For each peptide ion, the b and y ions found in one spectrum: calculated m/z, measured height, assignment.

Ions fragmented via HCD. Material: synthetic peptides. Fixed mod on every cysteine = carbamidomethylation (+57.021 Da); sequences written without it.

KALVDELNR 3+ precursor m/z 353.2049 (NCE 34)
175.119 -> I=90 (y1)
200.139 -> I=11 (b2)
201.627 -> I=4 (y3^2)
289.162 -> I=100 (y2)
313.223 -> I=44 (b3)
402.246 -> I=68 (y3)
412.292 -> I=23 (b4)
527.319 -> I=18 (b5)
531.289 -> I=22 (y4)
646.315 -> I=11 (y5)
656.361 -> I=6 (b6)

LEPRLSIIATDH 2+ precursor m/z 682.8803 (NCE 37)
156.077 -> I=100 (y1)
243.134 -> I=4 (b2)
271.104 -> I=32 (y2)
372.151 -> I=14 (y3)
443.188 -> I=12 (y4)
496.288 -> I=5 (b4)
556.273 -> I=3 (y5)
561.817 -> I=22 (y10^2)
696.404 -> I=7 (b6)
809.488 -> I=21 (b7)
922.572 -> I=12 (b8)
993.609 -> I=11 (b9)
1094.657 -> I=5 (b10)
1122.627 -> I=3 (y10)
1209.684 -> I=39 (b11)

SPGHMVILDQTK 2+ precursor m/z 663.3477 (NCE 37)
147.113 -> I=85 (y1)
185.092 -> I=45 (b2)
242.114 -> I=12 (b3)
248.160 -> I=100 (y2)
361.686 -> I=6 (b7^2)
376.219 -> I=41 (y3)
379.172 -> I=81 (b4)
475.742 -> I=7 (b9^2)
491.246 -> I=74 (y4)
510.213 -> I=67 (b5)
542.795 -> I=41 (y9^2)
571.305 -> I=14 (y10^2)
604.330 -> I=82 (y5)
609.281 -> I=92 (b6)
619.832 -> I=18 (y11^2)
717.414 -> I=75 (y6)
722.365 -> I=72 (b7)
816.483 -> I=87 (y7)
835.449 -> I=20 (b8)
947.523 -> I=92 (y8)
950.476 -> I=35 (b9)
1078.535 -> I=12 (b10)
1084.582 -> I=17 (y9)
1141.603 -> I=26 (y10)

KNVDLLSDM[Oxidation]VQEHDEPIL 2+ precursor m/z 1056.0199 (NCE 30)
243.145 -> I=17 (b2)
245.186 -> I=15 (y2)
342.239 -> I=57 (y3)
457.241 -> I=57 (b4)
570.325 -> I=47 (b5)
683.409 -> I=55 (b6)
723.367 -> I=39 (y6)
770.441 -> I=13 (b7)
820.883 -> I=48 (b14^2)
852.410 -> I=14 (y7)
885.404 -> I=100 (b15^2)
885.417 -> I=100 (y15^2)
933.931 -> I=35 (b16^2)
980.468 -> I=12 (y8)
990.473 -> I=59 (b17^2)
1032.503 -> I=8 (b9)
1079.537 -> I=10 (y9)
1131.571 -> I=9 (b10)
1226.572 -> I=11 (y10)
1259.630 -> I=9 (b11)
1388.673 -> I=8 (b12)
1428.631 -> I=20 (y12)
1541.715 -> I=7 (y13)

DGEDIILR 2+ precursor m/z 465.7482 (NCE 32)
173.056 -> I=27 (b2)
175.119 -> I=30 (y1)
288.203 -> I=33 (y2)
302.098 -> I=17 (b3)
401.287 -> I=67 (y3)
417.125 -> I=16 (b4)
514.371 -> I=46 (y4)
530.209 -> I=2 (b5)
629.398 -> I=100 (y5)
758.441 -> I=19 (y6)
815.462 -> I=4 (y7)

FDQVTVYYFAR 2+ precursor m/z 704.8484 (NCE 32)
175.119 -> I=7 (y1)
246.156 -> I=4 (y2)
263.103 -> I=16 (b2)
360.179 -> I=1 (y5^2)
391.161 -> I=35 (b3)
393.224 -> I=8 (y3)
490.230 -> I=5 (b4)
556.288 -> I=15 (y4)
591.277 -> I=1 (b5)
690.346 -> I=1 (b6)
719.351 -> I=42 (y5)
818.420 -> I=29 (y6)
853.409 -> I=1 (b7)
919.467 -> I=100 (y7)
1018.536 -> I=33 (y8)
1146.594 -> I=8 (y9)
1261.621 -> I=5 (y10)

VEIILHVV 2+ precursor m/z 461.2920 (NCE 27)
118.086 -> I=78 (y1)
229.118 -> I=100 (b2)
342.202 -> I=13 (b3)
354.214 -> I=32 (y3)
467.298 -> I=25 (y4)
580.382 -> I=37 (y5)
693.466 -> I=80 (y6)
705.429 -> I=18 (b6)